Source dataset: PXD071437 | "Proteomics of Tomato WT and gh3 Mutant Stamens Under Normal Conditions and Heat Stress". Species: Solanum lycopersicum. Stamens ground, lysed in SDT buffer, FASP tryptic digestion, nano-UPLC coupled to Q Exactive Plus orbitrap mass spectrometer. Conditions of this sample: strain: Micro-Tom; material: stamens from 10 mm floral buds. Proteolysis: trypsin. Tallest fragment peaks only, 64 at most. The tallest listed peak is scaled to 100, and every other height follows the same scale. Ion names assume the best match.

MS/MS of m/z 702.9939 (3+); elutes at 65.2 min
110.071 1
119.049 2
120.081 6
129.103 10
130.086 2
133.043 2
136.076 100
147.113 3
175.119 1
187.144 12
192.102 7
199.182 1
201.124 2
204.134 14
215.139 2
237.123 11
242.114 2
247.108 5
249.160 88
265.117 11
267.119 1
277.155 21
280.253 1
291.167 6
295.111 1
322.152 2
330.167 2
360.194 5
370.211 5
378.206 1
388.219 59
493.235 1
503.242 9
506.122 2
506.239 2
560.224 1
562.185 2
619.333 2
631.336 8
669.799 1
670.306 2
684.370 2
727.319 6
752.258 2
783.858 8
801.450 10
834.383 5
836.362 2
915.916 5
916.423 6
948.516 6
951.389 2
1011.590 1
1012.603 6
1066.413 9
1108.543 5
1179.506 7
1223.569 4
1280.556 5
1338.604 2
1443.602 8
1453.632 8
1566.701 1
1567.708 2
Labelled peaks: 136.076 Y immonium; 249.160 a2; 388.219 y4; 277.155 b2; 204.134 y2; 187.144 int(TI-CO); 237.123 int(YT-CO); 265.117 int(YT); 129.103 y1-H2O; 801.450 y8; 503.242 y5; 1453.632 y13; 783.858 y14(2+); 631.336 y6; 948.516 y9; 727.319 y13(2+); 916.423 y16(2+) M+1; 291.167 y3; 120.081 F immonium; 1108.543 y10; 247.108 int(YT-H2O); 834.383 y15(2+); 370.211 y4-H2O; 915.916 y16(2+); 360.194 int(IYT-H2O); 1223.569 y11; 147.113 y1; 215.139 int(TI); 130.086 y1-NH3; 684.370 y7-H2O; 1567.708 y14 M+1; 133.043 C(cam) immonium; 670.306 y12(2+) M+1; 506.122 int(DDDC(+57.02)); 1338.604 y12; 330.167 int(TID); 242.114 int(PSG); 1566.701 y14; 378.206 int(IYT); 669.799 y12(2+)
Peptide call: YIYTIDDDC(+57.02)FVAKDPSGK
Assignment confidence: secure, 99%
Other contenders: none close
Mass error: -0.8 ppm
Explained intensity: 87%
Precursor neutral mass: 2105.960 Da